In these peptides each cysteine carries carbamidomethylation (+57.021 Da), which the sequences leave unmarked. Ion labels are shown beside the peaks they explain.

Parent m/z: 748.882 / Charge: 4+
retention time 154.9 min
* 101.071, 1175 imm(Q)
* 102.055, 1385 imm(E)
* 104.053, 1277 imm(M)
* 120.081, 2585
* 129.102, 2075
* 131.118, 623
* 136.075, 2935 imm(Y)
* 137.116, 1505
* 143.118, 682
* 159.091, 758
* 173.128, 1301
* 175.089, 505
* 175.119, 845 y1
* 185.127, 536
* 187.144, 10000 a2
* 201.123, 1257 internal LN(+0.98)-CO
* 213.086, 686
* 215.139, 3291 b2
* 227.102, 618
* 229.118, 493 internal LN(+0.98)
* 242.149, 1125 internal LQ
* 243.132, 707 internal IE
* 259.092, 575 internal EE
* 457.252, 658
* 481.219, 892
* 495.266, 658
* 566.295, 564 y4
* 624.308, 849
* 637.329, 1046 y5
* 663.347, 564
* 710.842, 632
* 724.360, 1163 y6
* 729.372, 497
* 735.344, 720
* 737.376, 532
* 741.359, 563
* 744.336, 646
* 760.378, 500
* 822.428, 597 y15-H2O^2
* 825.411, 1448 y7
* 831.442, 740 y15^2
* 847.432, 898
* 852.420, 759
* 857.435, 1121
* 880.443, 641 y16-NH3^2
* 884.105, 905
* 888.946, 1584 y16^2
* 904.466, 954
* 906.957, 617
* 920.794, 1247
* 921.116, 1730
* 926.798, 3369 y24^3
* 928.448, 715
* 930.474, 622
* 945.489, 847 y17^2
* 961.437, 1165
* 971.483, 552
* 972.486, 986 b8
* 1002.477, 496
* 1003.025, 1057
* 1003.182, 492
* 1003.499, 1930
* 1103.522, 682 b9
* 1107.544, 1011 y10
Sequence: TIEELEKEMLN(+0.98)GQKLQGPQTSAEVYR (fairly confident, 85%)
Modified residues: deamidation on N11
Elemental formula: C128H210N34O46S
Intensity explained: 53%
Bonds covered: 11 of 25
Protein: Glycerol-3-phosphate dehydrogenase 1-like protein (GPD1L, Q8N335)
Observed mass: 2991.499 Da

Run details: Taxonomy: Homo sapiens. The proteins underwent trypsin digestion. Fragmentation mode: HCD.